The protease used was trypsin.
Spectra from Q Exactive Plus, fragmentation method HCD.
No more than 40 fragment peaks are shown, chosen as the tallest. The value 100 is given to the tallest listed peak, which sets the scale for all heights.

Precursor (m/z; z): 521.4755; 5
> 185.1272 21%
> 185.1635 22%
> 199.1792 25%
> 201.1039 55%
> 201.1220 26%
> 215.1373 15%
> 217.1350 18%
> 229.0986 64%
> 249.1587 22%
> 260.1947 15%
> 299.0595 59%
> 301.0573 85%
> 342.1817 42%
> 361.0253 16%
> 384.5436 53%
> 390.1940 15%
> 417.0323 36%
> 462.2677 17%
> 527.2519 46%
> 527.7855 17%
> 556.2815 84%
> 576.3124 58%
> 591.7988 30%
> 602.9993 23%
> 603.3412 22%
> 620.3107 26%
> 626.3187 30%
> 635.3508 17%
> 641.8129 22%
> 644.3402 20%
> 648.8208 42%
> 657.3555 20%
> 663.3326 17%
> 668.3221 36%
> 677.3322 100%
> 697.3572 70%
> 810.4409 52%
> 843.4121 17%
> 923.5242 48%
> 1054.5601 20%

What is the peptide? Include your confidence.
APGHTVRGTYAAGGGVPMLIAVHQDK
Estimated confidence: 99%

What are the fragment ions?
185.1272 [int. IA], 201.1039 [int. PM-CO], 201.1220 [int. TV], 229.0986 [int. PM], 342.1817 [int. PML], 384.5436 [y10(3+)], 390.1940 [y3], 462.2677 [y8(2+)], 527.2519 [y4], 527.7855 [y9(2+)], 556.2815 [b11(2+)], 576.3124 [y10(2+)], 591.7988 [b12(2+)], 620.3107 [b13(2+)], 626.3187 [y5], 648.8208 [b14(2+)], 668.3221 [b15-H2O(2+)], 677.3322 [b15(2+)], 697.3572 [y6], 810.4409 [y7], 923.5242 [y8], 1054.5601 [y9]

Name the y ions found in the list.
y3, y4, y5, y6, y7, y8, y9 and y10.